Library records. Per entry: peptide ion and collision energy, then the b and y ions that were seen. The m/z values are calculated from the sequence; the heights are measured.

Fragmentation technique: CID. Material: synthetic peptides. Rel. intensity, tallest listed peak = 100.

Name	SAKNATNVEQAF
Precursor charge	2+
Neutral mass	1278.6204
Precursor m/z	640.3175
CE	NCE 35
237.1234 : 9% (y2)
287.1714 : 2% (b3)
365.1819 : 8% (y3)
393.7089 : 1% (b8++)
401.2143 : 3% (b4)
458.2302 : 4% (b9++)
472.2514 : 11% (b5)
494.2245 : 21% (y4)
522.2595 : 17% (b10++)
557.7780 : 100% (b11++)
561.2829 : 5% (y10++)
573.2991 : 14% (b6)
593.2930 : 13% (y5)
596.8015 : 5% (y11++)
687.3420 : 11% (b7)
707.3359 : 6% (y6)
786.4105 : 37% (b8)
808.3835 : 7% (y7)
879.4207 : 3% (y8)
915.4531 : 19% (b9)
993.4636 : 3% (y9)
1043.5116 : 20% (b10)
1114.5487 : 5% (b11)
1121.5586 : 1% (y10)

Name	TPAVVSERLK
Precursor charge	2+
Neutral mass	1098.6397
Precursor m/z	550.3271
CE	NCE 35
199.1077 : 12% (b2)
260.1969 : 8% (y2)
270.1448 : 38% (b3)
366.2242 : 7% (y6++)
369.2133 : 53% (b4)
415.7584 : 2% (y7++)
416.2980 : 17% (y3)
420.7323 : 11% (b8++)
451.2769 : 34% (y8++)
468.2816 : 32% (b5)
477.2744 : 7% (b9++)
499.8033 : 55% (y9++)
545.3406 : 2% (y4)
632.3726 : 65% (y5)
684.3563 : 5% (b7)
731.4410 : 100% (y6)
830.5094 : 26% (y7)
840.4574 : 8% (b8)
901.5466 : 20% (y8)
953.5414 : 15% (b9)

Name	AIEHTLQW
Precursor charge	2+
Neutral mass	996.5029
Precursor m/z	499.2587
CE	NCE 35
185.1284 : 2% (b2)
205.0972 : 39% (y1)
333.1557 : 9% (y2)
397.2138 : 6% (b7++)
446.2398 : 1% (y3)
451.2299 : 2% (b4)
552.2776 : 2% (b5)
665.3617 : 18% (b6)
793.4203 : 100% (b7)
813.3890 : 5% (y6)

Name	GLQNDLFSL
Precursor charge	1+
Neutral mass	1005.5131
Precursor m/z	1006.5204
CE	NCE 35
413.2143 : 4% (b4)
528.2413 : 21% (b5)
641.3253 : 58% (b6)
708.3563 : 6% (y6)
788.3937 : 100% (b7)
836.4149 : 13% (y7)
875.4258 : 90% (b8)

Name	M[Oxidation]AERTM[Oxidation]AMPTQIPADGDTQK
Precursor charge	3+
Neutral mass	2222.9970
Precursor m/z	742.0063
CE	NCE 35
376.2191 : 1% (y3)
412.1755 : 5% (b7++)
416.1958 : 17% (y8++)
472.7378 : 2% (y9++)
477.6957 : 5% (b8++)
491.2460 : 1% (y4)
548.2675 : 2% (y5)
576.7460 : 3% (b10++)
635.8173 : 19% (y12++)
640.7752 : 20% (b11++)
663.2944 : 4% (y6)
697.3173 : 100% (b12++)
701.3376 : 4% (y13++)
734.3315 : 4% (y7)
781.3622 : 2% (b14++)
823.3437 : 2% (b7)
831.3843 : 78% (y8)
838.8757 : 2% (b15++)
867.3864 : 1% (b16++)
924.8999 : 4% (b17++)
938.9482 : 1% (y17++)
944.4683 : 6% (y9)
954.3842 : 18% (b8)
975.4237 : 1% (b18++)
1003.4695 : 1% (y18++)
1038.9880 : 1% (y19++)
1039.4530 : 1% (b19++)
1072.5270 : 2% (y10)
1152.4846 : 1% (b10)
1270.6273 : 5% (y12)
1280.5432 : 1% (b11)
1393.6272 : 6% (b12)

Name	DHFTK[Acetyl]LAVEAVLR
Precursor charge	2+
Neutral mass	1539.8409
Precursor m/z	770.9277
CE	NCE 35
253.0931 : 35% (b2)
288.2030 : 8% (y2)
387.2714 : 9% (y3)
400.1616 : 37% (b3)
458.3085 : 26% (y4)
501.2092 : 10% (b4)
520.8268 : 2% (y9++)
587.3511 : 45% (y5)
627.3299 : 4% (b11++)
644.8848 : 7% (y11++)
671.3148 : 35% (b5)
686.4196 : 47% (y6)
713.4142 : 51% (y12++)
757.4567 : 92% (y7)
784.3988 : 39% (b6)
855.4359 : 37% (b7)
870.5407 : 86% (y8)
954.5043 : 34% (b8)
1040.6462 : 44% (y9)
1083.5470 : 20% (b9)
1141.6940 : 100% (y10)
1154.5841 : 11% (b10)
1253.6525 : 13% (b11)
1288.7623 : 96% (y11)
1366.7366 : 9% (b12)

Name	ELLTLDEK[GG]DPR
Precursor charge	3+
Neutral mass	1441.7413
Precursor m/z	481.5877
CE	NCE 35
175.1190 : 2% (y1)
243.1339 : 3% (b2)
272.1717 : 100% (y2)
315.1719 : 10% (y4++)
356.2180 : 1% (b3)
379.6932 : 9% (y5++)
387.1987 : 16% (y3)
437.2067 : 62% (y6++)
457.2657 : 2% (b4)
493.7487 : 90% (y7++)
544.2725 : 74% (y8++)
570.3497 : 2% (b5)
586.2957 : 37% (b9++)
600.8146 : 29% (y9++)
629.3365 : 1% (y4)
685.3767 : 1% (b6)
814.4193 : 2% (b7)

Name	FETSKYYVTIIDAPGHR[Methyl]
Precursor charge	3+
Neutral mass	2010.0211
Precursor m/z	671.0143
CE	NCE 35
189.1346 : 1% (y1)
240.6375 : 7% (y4++)
276.1561 : 10% (y5++)
277.1183 : 7% (b2)
326.1935 : 2% (y2)
333.6695 : 3% (y6++)
378.1660 : 2% (b3)
378.6818 : 1% (b6++)
383.2150 : 7% (y3)
390.2116 : 11% (y7++)
446.7536 : 7% (y8++)
460.2134 : 2% (b7++)
465.1980 : 2% (b4)
480.2677 : 82% (y4)
497.2774 : 5% (y9++)
509.7477 : 2% (b8++)
546.8116 : 5% (y10++)
551.3049 : 100% (y5)
560.2715 : 11% (b9++)
593.2930 : 13% (b5)
616.8135 : 7% (b10++)
628.3433 : 2% (y11++)
666.3318 : 16% (y6)
709.8750 : 4% (y12++)
730.8690 : 16% (b12++)
756.3563 : 4% (b6)
766.3876 : 6% (b13++)
773.9225 : 2% (y13++)
779.4158 : 51% (y7)
814.9139 : 1% (b14++)
817.4385 : 8% (y14++)
843.4247 : 3% (b15++)
867.9623 : 20% (y15++)
892.4999 : 8% (y8)
911.9542 : 7% (b16++)
919.4196 : 4% (b7)
932.4836 : 3% (y16++)
993.5476 : 5% (y9)
1018.4880 : 15% (b8)
1119.5356 : 18% (b9)
1232.6198 : 16% (b10)
1345.7039 : 2% (b11)
1460.7307 : 3% (b12)

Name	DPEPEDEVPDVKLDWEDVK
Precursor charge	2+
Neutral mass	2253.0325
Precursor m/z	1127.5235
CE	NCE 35
342.1296 : 1% (b3)
568.2249 : 3% (b5)
676.3301 : 8% (y5)
683.2519 : 2% (b6)
786.4012 : 2% (y13++)
791.3570 : 3% (y6)
812.2945 : 3% (b7)
904.4411 : 3% (y7)
911.3629 : 14% (b8)
947.4231 : 2% (b16++)
956.9623 : 28% (y16++)
1004.9365 : 1% (b17++)
1008.4156 : 2% (b9)
1021.4836 : 8% (y17++)
1032.5360 : 5% (y8)
1054.4707 : 3% (b18++)
1070.0100 : 100% (y18++)
1131.6045 : 3% (y9)
1222.5110 : 3% (b11)
1343.6842 : 20% (y11)
1442.7526 : 4% (y12)
1463.6901 : 3% (b13)
1571.7952 : 3% (y13)
1578.7169 : 3% (b14)
1893.8389 : 1% (b16)

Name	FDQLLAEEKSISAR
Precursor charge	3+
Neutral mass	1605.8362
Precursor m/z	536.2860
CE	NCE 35
175.1190 : 1% (y1)
246.1561 : 2% (y2)
263.1026 : 20% (b2)
331.2032 : 5% (y6++)
333.1881 : 12% (y3)
391.1612 : 14% (b3)
395.7245 : 11% (y7++)
446.2722 : 5% (y4)
460.2458 : 14% (y8++)
495.7644 : 48% (y9++)
504.2453 : 12% (b4)
533.3042 : 1% (y5)
552.3064 : 70% (y10++)
581.2930 : 4% (b10++)
608.8484 : 70% (y11++)
617.3293 : 13% (b5)
637.8350 : 2% (b11++)
661.3992 : 2% (y6)
672.8777 : 100% (y12++)
681.3510 : 4% (b12++)
688.3665 : 7% (b6)
716.8696 : 2% (b13++)
730.3912 : 53% (y13++)
790.4418 : 1% (y7)
817.4091 : 2% (b7)
946.4517 : 2% (b8)
990.5214 : 1% (y9)

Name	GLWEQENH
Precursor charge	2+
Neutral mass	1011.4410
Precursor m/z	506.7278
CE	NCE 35
171.1128 : 3% (b2)
270.1197 : 3% (y2)
357.1921 : 9% (b3)
399.1623 : 9% (y3)
421.6750 : 100% (y6++)
478.2170 : 10% (y7++)
486.2347 : 9% (b4)
527.2208 : 12% (y4)
614.2933 : 4% (b5)
656.2634 : 21% (y5)
743.3359 : 2% (b6)
842.3428 : 15% (y6)

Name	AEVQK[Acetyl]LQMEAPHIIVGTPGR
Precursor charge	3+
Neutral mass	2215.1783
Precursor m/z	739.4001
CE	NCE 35
244.1348 : 1% (y5++)
299.6634 : 2% (b5++)
300.1554 : 7% (b3)
329.1932 : 6% (y3)
350.2110 : 1% (y7++)
420.2347 : 1% (b7++)
428.2140 : 7% (b4)
430.2408 : 6% (y4)
475.2825 : 50% (y9++)
485.7549 : 2% (b8++)
487.2623 : 21% (y5)
523.8089 : 57% (y10++)
550.2762 : 8% (b9++)
559.3275 : 94% (y11++)
585.7948 : 1% (b10++)
586.3307 : 24% (y6)
598.3195 : 25% (b5)
623.8488 : 32% (y12++)
634.3212 : 26% (b11++)
689.3690 : 74% (y13++)
699.4148 : 29% (y7)
702.8506 : 8% (b12++)
711.4036 : 71% (b6)
753.3983 : 39% (y14++)
759.3927 : 5% (b13++)
809.9403 : 100% (y15++)
812.4988 : 12% (y8)
815.9347 : 15% (b14++)
839.4622 : 17% (b7)
865.4689 : 10% (b15++)
893.9797 : 7% (b16++)
894.9931 : 75% (y16++)
944.5035 : 6% (b17++)
949.5578 : 12% (y9)
959.0224 : 49% (y17++)
970.5026 : 43% (b8)
993.0298 : 5% (b18++)
1008.5566 : 35% (y18++)
1021.5406 : 8% (b19++)
1046.6106 : 13% (y10)
1073.0779 : 1% (y19++)
1099.5452 : 60% (b9)
1117.6477 : 5% (y11)
1170.5823 : 19% (b10)
1246.6902 : 1% (y12)
1267.6351 : 1% (b11)

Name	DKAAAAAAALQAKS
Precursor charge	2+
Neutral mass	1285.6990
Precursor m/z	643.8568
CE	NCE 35
234.1448 : 10% (y2)
244.1292 : 13% (b2)
305.1819 : 12% (y3)
315.1663 : 18% (b3)
335.6796 : 1% (b8++)
344.7030 : 1% (y7++)
371.1981 : 2% (b9++)
380.2216 : 3% (y8++)
386.2034 : 32% (b4)
415.7402 : 8% (y9++)
427.7402 : 5% (b10++)
433.2405 : 21% (y4)
451.2587 : 3% (y10++)
457.2405 : 45% (b5)
486.7773 : 1% (y11++)
491.7694 : 6% (b11++)
522.2958 : 3% (y12++)
527.2880 : 6% (b12++)
528.2776 : 55% (b6)
546.3246 : 30% (y5)
586.3433 : 74% (y13++)
591.3355 : 77% (b13++)
599.3148 : 53% (b7)
617.3617 : 45% (y6)
670.3519 : 38% (b8)
688.3988 : 56% (y7)
741.3890 : 40% (b9)
759.4359 : 87% (y8)
830.4730 : 100% (y9)
854.4730 : 44% (b10)
901.5101 : 85% (y10)
972.5472 : 74% (y11)
982.5316 : 48% (b11)
1043.5844 : 84% (y12)
1053.5687 : 82% (b12)

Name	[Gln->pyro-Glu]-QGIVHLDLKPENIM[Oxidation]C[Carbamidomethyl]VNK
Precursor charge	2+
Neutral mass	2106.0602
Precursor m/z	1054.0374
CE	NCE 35
360.2242 : 1% (y3)
518.2722 : 34% (b5)
520.2548 : 7% (y4)
607.3324 : 5% (b11++)
631.3562 : 23% (b6)
667.2902 : 5% (y5)
746.3832 : 100% (b7)
780.3743 : 3% (y6)
794.4136 : 1% (b14++)
795.4049 : 2% (y13++)
859.4672 : 52% (b8)
863.9344 : 16% (y14++)
874.4290 : 2% (b15++)
894.4172 : 9% (y7)
913.4686 : 5% (y15++)
923.9631 : 9% (b16++)
970.0106 : 4% (y16++)
980.9846 : 19% (b17++)
987.5622 : 59% (b9)
1023.4598 : 8% (y8)
1084.6150 : 1% (b10)
1120.5126 : 80% (y9)
1213.6576 : 10% (b11)
1248.6075 : 20% (y10)
1327.7004 : 5% (b12)
1361.6915 : 48% (y11)
1440.7845 : 12% (b13)
1476.7185 : 18% (y12)
1587.8199 : 5% (b14)
1589.8026 : 8% (y13)
1726.8615 : 1% (y14)
1846.9189 : 3% (b16)